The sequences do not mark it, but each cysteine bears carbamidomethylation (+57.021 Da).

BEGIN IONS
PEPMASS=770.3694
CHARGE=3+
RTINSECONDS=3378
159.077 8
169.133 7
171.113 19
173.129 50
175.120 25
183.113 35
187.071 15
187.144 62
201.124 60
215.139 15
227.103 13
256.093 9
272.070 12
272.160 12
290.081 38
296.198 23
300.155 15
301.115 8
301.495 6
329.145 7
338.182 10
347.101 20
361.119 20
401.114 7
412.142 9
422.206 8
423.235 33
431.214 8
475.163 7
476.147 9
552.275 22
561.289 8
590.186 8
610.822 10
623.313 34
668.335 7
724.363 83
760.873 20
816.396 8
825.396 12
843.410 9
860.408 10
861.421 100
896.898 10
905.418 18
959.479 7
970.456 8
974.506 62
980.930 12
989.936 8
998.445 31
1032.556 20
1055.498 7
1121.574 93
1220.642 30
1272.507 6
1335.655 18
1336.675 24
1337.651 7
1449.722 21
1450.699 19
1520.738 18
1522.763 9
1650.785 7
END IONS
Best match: VTIGECEANDVFLHTAETFR (prob. 0.99)
Modifications: only the fixed ones; Calculated mass: 2308.0794 Da; Mass error: +3.0 ppm; Matched intensity: 85%; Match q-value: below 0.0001; Protein: Aromatic amino acid aminotransferase (hisC, A0ABY6I8B5); Taxon: Streptomyces peucetius; Neutral mass: 2308.086 Da; Residues the ladder does not order: V1-T2, G4-E5, T18-F19
Annotated peaks:
m/z 861.421: y7
m/z 1121.574: y9
m/z 724.363: y6
m/z 187.144: TI-CO internal
m/z 974.506: y8
m/z 201.124: b2
m/z 173.129: a2
m/z 290.081: EC internal
m/z 183.113: b2-H2O
m/z 623.313: y5
m/z 423.235: y3
m/z 998.445: y17^2
m/z 1220.642: y10
m/z 175.120: y1
m/z 296.198: b3-H2O
m/z 552.275: y4
m/z 1449.722: y12
m/z 760.873: y13^2
m/z 347.101: GEC internal
m/z 361.119: CEA internal
m/z 171.113: IG internal
m/z 1520.738: y13
m/z 905.418: y15^2
m/z 1335.655: y11
m/z 300.155: IGE internal
m/z 187.071: GE internal
m/z 215.139: TI internal
m/z 272.070: EC-H2O internal
m/z 825.396: y14^2
m/z 272.160: TIG internal
m/z 610.822: y10^2
m/z 896.898: y15-NH3^2
m/z 476.147: GECE internal
m/z 843.410: y7-H2O
m/z 561.289: y9^2
m/z 422.206: y7-H2O^2
m/z 431.214: y7^2
m/z 301.115: AND internal
m/z 816.396: y14-H2O^2
m/z 989.936: y17-NH3^2
m/z 159.077: GE-CO internal
m/z 668.335: y11^2
m/z 329.145: NDV internal
m/z 475.163: CEAN internal

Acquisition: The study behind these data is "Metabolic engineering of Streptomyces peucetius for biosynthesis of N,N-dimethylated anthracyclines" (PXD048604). The sample was obtained from Streptomyces peucetius subsp. caesius. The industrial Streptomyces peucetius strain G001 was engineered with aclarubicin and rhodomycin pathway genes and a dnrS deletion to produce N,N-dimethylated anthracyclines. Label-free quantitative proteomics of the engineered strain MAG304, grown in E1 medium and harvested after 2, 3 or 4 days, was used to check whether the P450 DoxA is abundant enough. Enzymatic digestion was performed using trypsin. Instrument used: Q Exactive HF. Fragmentation used: HCD.